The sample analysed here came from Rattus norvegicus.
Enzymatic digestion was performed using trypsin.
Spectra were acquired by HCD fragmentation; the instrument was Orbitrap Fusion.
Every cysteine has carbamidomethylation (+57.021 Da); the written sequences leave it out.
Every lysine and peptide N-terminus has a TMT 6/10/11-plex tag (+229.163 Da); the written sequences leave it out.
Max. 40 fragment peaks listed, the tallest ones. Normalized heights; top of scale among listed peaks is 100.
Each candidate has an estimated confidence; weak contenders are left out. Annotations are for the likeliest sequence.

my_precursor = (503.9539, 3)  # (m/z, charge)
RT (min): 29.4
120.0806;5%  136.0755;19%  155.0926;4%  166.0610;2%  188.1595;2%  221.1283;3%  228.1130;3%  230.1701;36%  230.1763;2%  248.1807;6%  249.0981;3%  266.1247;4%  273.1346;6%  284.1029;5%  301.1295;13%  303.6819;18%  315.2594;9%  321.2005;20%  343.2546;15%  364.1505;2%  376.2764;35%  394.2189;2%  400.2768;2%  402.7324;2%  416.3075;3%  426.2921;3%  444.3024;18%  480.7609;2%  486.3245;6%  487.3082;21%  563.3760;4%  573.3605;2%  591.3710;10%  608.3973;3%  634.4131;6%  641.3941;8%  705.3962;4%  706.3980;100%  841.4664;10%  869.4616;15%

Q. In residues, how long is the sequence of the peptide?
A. It contains 8 residues.

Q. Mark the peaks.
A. 376.2764: y1 +K, 641.3941: y3 +HQ, 321.2005: y3^2, 402.7324: y4^2 +Y, 343.2546: b1 +L, 444.3024: b2 +T, 591.3710: b3 +F, 706.3980: b4 +D, 869.4616: b5 +Y, 486.3245: y2-18, 487.3082: y2-17, 394.2189: y4-17^2, 426.2921: b2-18, 573.3605: b3-18, 315.2594: a1, 416.3075: a2, 563.3760: a3, 841.4664: a5, 266.1247: internal-HQ, 273.1346: internal-YH-28, 301.1295: internal-YH, 364.1505: internal-TFD, 120.0806: F immonium, 136.0755: Y immonium, 230.1701: whole tag

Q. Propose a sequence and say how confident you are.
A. LTFDYHQK (high, 99%)

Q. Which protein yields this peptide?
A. NudC domain containing 3 (Nudcd3, A0A8I6A4I4), residues 310 to 317 (other genes whose proteins hold it: 1).

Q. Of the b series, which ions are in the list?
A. b1, b2, b3, b4 and b5.

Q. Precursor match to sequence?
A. Using the theoretical m/z of 503.9537, one obtains an error of +0.4 ppm.